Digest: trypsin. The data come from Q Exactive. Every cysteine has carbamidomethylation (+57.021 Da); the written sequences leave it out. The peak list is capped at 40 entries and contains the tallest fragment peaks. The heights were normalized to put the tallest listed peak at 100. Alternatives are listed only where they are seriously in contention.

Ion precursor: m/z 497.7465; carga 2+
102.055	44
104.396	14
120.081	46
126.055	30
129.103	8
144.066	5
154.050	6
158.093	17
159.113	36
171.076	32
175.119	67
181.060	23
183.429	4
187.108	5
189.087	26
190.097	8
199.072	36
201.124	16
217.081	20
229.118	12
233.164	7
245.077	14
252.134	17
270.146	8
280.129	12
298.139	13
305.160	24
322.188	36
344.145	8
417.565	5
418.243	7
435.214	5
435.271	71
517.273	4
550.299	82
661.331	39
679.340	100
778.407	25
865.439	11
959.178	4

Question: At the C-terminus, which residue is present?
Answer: The residue is arginine (R).

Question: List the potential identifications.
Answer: ESVEDLFR
Conf.: secure, 99%
Next best: none

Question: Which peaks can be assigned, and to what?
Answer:
  102.055 a(1)
  120.081 imm F
  158.093 y(1)-NH3
  159.113 internal SV-CO
  175.119 y(1)
  187.108 internal SV
  189.087 a(2)
  199.072 b(2)-H2O
  201.124 internal VE-CO
  217.081 b(2)
  229.118 internal VE
  245.077 internal ED
  298.139 b(3)-H2O
  305.160 y(2)-NH3
  322.188 y(2)
  344.145 internal VED
  418.243 y(3)-NH3
  435.271 y(3)
  550.299 y(4)
  661.331 y(5)-H2O
  679.340 y(5)
  778.407 y(6)
  865.439 y(7)

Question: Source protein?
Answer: Aspartate carbamoyltransferase (pyrB_1, A0ABR4RD14), residues 114 to 121.

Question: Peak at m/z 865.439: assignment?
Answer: The ion observed at m/z 865.439 is y(7). It represents the last 7 residues (SVEDLFR), charge 1+.